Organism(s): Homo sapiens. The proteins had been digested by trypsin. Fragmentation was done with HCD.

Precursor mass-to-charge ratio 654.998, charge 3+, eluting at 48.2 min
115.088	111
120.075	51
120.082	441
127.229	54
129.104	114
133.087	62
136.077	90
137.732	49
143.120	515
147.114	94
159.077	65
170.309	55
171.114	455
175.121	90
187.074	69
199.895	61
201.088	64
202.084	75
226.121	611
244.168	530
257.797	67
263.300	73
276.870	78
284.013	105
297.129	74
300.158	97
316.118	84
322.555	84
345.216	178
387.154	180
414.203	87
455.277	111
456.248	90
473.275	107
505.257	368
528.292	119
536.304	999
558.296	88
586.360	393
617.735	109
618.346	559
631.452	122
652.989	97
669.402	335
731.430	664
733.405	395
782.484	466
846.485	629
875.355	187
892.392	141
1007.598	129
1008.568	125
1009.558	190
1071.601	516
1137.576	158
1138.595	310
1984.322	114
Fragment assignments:
147.114,y1
244.168,y2
345.216,y3
473.275,y4
586.360,y5
733.405,y6
846.485,y7
1071.601,y9
536.304,y9 2+
171.114,b2
300.158,b3
892.392,b8
129.104,y1-H2O
456.248,y4-NH3
669.402,y6-CH4SO
782.484,y7-CH4SO
1007.598,y9-CH4SO
875.355,b8-NH3
143.120,a2
159.077,int GE-CO
187.074,int GE
201.088,int EA
226.121,int PQ
316.118,int GEE
387.154,int GEEA
120.082,immonium F
Candidate: IGEEAMFNPQLM[Oxidation]IQTPK, very strong
Elemental formula: C86H139N21O27S2
Taxon: Homo sapiens
Precursor neutral mass: 1961.972 Da
Order not shown by the fragments: I1-G2, E4-N8, P9-Q10